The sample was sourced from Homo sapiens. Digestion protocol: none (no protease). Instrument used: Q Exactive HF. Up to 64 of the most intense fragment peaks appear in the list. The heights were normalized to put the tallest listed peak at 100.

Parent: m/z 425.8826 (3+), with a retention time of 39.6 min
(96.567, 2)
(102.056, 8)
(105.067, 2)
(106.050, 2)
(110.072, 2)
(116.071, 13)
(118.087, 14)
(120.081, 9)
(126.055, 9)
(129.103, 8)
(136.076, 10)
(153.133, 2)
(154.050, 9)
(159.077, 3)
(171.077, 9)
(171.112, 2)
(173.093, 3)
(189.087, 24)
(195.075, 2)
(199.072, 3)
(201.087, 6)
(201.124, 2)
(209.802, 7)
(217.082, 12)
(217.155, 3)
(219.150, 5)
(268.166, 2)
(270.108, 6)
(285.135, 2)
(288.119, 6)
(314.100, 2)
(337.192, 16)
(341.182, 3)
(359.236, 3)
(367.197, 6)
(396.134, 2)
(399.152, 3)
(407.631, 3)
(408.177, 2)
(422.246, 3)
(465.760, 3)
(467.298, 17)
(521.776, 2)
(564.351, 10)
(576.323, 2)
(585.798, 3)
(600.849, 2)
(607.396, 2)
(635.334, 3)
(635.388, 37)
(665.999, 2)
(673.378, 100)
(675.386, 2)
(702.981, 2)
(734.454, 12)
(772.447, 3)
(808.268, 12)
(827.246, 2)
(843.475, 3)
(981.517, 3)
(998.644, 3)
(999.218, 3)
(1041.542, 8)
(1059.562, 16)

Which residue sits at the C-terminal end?
The residue is tryptophan (W).

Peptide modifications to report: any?
The answer is no.

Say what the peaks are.
576.32 is y4, 673.38 is y5, 337.19 is y5 2+, 772.45 is y6, 843.48 is y7, 422.25 is y7 2+, 465.76 is y8 2+, 1059.56 is y9, 217.08 is b2, 1041.54 is y9-H2O, 521.78 is y9-NH3 2+, 585.80 is y10-H2O 2+, 199.07 is b2-H2O, 189.09 is a2, 159.08 is internal SA, 171.11 is internal AV, 268.17 is internal AVP, 270.11 is internal ESA-H2O, 288.12 is internal ESA, 102.06 is Imm-E

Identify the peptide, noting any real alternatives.
SEESAVPKRSW (secure)
Another precursor seems to contribute: KVAPAPAVV, 2+, precursor 426.27. Ions: 118.09 is y1, 217.16 is y2, 467.30 is b5, 564.35 is b6, 635.39 is b7, 734.45 is b8